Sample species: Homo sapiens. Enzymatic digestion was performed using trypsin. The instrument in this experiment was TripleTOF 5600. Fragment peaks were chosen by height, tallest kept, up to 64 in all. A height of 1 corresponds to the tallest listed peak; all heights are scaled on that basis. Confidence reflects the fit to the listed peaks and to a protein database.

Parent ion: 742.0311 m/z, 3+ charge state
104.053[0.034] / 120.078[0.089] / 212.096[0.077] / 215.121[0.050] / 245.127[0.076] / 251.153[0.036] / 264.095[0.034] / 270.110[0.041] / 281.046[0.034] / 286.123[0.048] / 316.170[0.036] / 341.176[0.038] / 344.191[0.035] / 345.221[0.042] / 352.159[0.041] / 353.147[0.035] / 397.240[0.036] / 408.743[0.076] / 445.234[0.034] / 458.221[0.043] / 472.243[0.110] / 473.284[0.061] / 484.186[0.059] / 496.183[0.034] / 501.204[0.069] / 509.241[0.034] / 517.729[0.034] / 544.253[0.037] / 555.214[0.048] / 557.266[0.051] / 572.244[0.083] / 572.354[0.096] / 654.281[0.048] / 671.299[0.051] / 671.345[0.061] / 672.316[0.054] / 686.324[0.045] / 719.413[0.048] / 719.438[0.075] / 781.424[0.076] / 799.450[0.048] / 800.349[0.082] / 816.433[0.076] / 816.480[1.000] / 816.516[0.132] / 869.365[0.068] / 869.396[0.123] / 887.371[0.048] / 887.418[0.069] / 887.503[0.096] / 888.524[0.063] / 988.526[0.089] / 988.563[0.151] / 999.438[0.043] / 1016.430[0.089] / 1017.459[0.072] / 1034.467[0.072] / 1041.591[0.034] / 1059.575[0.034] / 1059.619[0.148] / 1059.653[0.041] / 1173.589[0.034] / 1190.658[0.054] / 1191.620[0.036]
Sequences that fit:
#1 NPSAMAVESFMATAPFVQIGR	0.99
Modified residues: none | Error: -4.6 ppm | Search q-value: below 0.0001 | Precursor neutral mass: 2223.071 Da | Order not shown by the fragments: N1-M5, V7-E8, S9-F10, I19-R21
Annotated peaks: 104.053 = Imm-M, 120.078 = Imm-F, 245.127 = internal PF, 345.221 = y3+, 352.159 = b4-H2O+, 353.147 = b4-NH3+, 408.743 = y7++, 473.284 = y4+, 484.186 = b5-NH3+, 501.204 = b5+, 544.253 = a6+, 555.214 = b6-NH3+, 572.244 = b6+, 572.354 = y5+, 654.281 = b7-NH3+, 719.413 = y6+, 799.450 = y7-NH3+, 800.349 = b8+, 816.480 = y7+, 869.396 = b9-H2O+, 887.503 = y8+, 988.563 = y9+, 1016.430 = b10-H2O+, 1034.467 = b10+, 1041.591 = y10-H2O+, 1059.575 = y10+, 1173.589 = y11-NH3+, 1190.658 = y11+